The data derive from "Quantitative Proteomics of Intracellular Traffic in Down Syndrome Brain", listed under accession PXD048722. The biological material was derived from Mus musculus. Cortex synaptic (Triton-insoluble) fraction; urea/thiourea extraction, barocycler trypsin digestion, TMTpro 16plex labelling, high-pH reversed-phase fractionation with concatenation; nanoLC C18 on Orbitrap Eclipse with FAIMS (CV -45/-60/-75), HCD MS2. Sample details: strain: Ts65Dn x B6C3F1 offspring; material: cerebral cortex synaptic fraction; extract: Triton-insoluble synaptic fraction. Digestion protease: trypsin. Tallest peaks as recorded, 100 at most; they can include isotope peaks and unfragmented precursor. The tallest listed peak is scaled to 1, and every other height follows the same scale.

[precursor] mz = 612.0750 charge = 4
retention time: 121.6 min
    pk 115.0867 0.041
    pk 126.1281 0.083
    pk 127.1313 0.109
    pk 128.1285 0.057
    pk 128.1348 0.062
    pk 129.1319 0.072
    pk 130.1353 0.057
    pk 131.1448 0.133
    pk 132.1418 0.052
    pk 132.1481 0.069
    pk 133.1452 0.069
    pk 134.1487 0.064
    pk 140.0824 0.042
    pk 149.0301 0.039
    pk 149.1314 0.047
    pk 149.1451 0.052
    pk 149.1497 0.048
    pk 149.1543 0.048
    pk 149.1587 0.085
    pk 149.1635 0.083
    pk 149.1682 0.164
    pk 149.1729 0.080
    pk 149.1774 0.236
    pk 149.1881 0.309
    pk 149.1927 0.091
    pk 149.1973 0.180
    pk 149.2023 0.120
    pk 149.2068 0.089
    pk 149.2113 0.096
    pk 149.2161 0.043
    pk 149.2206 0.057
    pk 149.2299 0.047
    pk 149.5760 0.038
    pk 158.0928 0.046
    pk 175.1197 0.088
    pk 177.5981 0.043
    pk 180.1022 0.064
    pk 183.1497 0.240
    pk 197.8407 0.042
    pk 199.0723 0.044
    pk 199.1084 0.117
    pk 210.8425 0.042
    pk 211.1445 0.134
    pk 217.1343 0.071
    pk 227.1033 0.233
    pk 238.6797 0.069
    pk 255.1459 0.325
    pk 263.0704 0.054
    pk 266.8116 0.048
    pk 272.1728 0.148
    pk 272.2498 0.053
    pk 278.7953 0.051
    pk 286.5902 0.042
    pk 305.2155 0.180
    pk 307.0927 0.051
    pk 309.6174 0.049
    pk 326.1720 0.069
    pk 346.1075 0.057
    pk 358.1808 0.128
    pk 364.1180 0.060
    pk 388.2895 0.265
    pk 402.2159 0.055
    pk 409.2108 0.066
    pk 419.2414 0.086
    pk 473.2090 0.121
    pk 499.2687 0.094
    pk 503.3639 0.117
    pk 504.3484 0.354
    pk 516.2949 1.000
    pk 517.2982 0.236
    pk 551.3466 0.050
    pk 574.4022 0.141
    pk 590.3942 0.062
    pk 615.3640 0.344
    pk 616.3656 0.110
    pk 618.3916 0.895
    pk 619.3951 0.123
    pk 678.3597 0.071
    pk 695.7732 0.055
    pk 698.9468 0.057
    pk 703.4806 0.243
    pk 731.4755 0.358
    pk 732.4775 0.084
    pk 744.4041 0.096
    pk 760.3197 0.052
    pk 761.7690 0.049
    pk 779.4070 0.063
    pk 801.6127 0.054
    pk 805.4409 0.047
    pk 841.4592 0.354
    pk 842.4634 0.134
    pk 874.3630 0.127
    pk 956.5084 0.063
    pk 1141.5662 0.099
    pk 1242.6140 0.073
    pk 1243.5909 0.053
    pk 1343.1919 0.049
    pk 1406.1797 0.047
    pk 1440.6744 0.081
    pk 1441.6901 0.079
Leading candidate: K(tmtpro)ANIPIM(ox)DTGENPEVPFPR
Assignment confidence: very likely
PTMs: a TMTpro tag on K1 and oxidation on M7 | Error: +0.6 ppm | Source protein: V-type proton ATPase 116 kDa subunit a 1 (Atp6v0a1, Q9Z1G4) | Location: 74-92 | Observed mass: 2444.271 Da
Peak identities: y1 (175.1197), y2 (272.1728), y3 (419.2414), y4 (516.2949), y5 (615.3640), y6 (744.4041), y7 (841.4592), y10 (1141.5662), y11 (1242.6140), b2 (504.3484), b3 (618.3916), b4 (731.4755), y1-NH3 (158.0928), y2-NH3 (255.1459), y3-NH3 (402.2159), y4-NH3 (499.2687), y13-CH4SO (1440.6744), a3 (590.3942), a4 (703.4806), internal IP-CO (183.1497), internal PE-CO (199.1084), internal IP (211.1445), internal PE (227.1033), internal M(ox)D (263.0704), internal PEV (326.1720), internal M(ox)DT-H2O (346.1075), internal PIM(ox) (358.1808), internal M(ox)DT (364.1180), internal PIM(ox)D (473.2090), cleaved tag (305.2155), tag reporter (126.1281), tag reporter (127.1313), tag reporter (128.1285), tag reporter (128.1348), tag reporter (129.1319), tag reporter (130.1353), tag reporter (131.1448), tag reporter (132.1418), tag reporter (132.1481), tag reporter (133.1452), tag reporter (134.1487), y4 13C (517.2982), y5 13C (616.3656), b3 13C (619.3951), b4 13C (732.4775), y7 13C (842.4634), y13-CH4SO 13C (1441.6901)